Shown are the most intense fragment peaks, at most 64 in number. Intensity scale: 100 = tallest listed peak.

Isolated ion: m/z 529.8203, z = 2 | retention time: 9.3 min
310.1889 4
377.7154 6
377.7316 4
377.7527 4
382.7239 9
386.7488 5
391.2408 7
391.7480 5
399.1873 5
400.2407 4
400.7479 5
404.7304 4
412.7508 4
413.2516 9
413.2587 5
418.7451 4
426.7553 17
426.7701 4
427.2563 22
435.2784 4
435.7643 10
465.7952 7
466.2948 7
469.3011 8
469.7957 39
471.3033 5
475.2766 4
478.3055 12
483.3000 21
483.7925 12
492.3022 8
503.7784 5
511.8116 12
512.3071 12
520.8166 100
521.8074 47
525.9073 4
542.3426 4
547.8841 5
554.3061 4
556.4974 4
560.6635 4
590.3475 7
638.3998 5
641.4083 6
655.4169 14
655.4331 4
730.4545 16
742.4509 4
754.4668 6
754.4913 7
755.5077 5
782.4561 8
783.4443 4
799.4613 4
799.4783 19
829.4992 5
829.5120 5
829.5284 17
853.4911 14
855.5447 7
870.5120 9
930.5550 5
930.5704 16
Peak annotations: 730.4545 -> y7 | 829.5284 -> y8 | 930.5704 -> y9 | 465.7952 -> y9++ | 799.4783 -> b7 | 400.2407 -> b7++ | 870.5120 -> b8 | 435.7643 -> b8++ | 492.3022 -> b9++ | 399.1873 -> b4-NH3 | 554.3061 -> b5-H2O | 782.4561 -> b7-NH3 | 391.2408 -> b7-H2O++ | 853.4911 -> b8-NH3 | 426.7553 -> b8-H2O++ | 483.3000 -> b9-H2O++ | 483.7925 -> b9-NH3++ | 520.8166 -> prec-H2O++ | 471.3033 -> VSRK internal | 466.2948 -> y9++ 13C
Suggested sequence: QTVSRKVALG
Certainty: high
Modified residues: none; Calculated mass: 1057.6244 Da; Intensity explained: 47%; Bond coverage: 6 of 9; Protein: Collagen alpha-1(VI) chain (Col6a1, Q04857); Residues: 1016-1025; Organism: Mus musculus; Residues whose order the peaks leave open: S4-V7

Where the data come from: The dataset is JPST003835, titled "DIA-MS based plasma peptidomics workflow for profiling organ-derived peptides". The analysed material came from Mus musculus. The study builds a DIA-MS peptidomics workflow for mouse plasma, using organ-derived peptides to make empirical spectral libraries. Peptide extracts from plasma and eleven organs were acquired by DDA and DIA, used to build libraries, and then applied to plasma DIA data. Conditions of this sample: material: liver; extract: endogenous peptide extract. Digestion enzyme: none used. What were the spectra measured on? timsTOF HT.